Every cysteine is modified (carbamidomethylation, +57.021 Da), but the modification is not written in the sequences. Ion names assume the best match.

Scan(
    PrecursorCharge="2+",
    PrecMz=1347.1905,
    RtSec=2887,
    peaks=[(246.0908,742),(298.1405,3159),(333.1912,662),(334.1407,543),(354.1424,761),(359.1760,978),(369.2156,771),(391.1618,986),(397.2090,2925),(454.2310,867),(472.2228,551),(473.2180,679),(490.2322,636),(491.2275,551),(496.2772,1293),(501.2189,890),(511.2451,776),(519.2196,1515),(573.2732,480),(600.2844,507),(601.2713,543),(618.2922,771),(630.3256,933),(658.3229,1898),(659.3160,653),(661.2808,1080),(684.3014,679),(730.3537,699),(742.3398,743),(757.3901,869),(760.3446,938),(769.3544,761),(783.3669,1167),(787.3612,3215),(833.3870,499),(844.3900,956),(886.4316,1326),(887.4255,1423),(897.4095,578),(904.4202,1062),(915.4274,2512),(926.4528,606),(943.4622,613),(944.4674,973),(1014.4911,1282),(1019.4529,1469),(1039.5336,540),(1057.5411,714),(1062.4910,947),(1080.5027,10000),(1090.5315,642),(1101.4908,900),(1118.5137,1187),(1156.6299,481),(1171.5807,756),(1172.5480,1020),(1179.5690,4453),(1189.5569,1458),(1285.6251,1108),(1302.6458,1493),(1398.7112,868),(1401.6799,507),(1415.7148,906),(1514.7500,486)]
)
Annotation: y7 = 684.3014, y8 +V = 783.3669, y11 +PAE = 1080.5027, y12 +V = 1179.5690, b2 +NM = 246.0908, b3 +I = 359.1760, b6 +TGT = 618.2922, b8 +SQ = 833.3870, b9 +A = 904.4202, b10 +D = 1019.4529, b11 +V = 1118.5137, b12 +A = 1189.5569, b13 +L = 1302.6458, b14 +L = 1415.7148, y11-H2O = 1062.4910, b6-H2O = 600.2844, b6-NH3 = 601.2713, b11-NH3 = 1101.4908, b13-NH3 = 1285.6251, b14-NH3 = 1398.7112, PAE internal = 298.1405, GFE internal = 334.1407, GGFE internal = 391.1618, VPAE internal = 397.2090, PAEVG internal = 454.2310
Call: NMITGTSQADVALLVVPAEVGGFEGAF, probability 99%
Monoisotopic mass: 2692.3418 Da
Backbone bonds with an ion: 14 of 26
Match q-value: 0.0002
Neutral mass: 2692.366 Da
Peptide ends: one end was not made by the enzyme

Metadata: Conditions of this sample: organism: Plasmodium falciparum; strain: NF54; extract: streptavidin pull-down of biotinylated proteins; method: nanoLC-MS/MS Orbitrap Exploris 480 DDA positive mode. Peptides were generated by digestion with trypsin. Frag. method: HCD.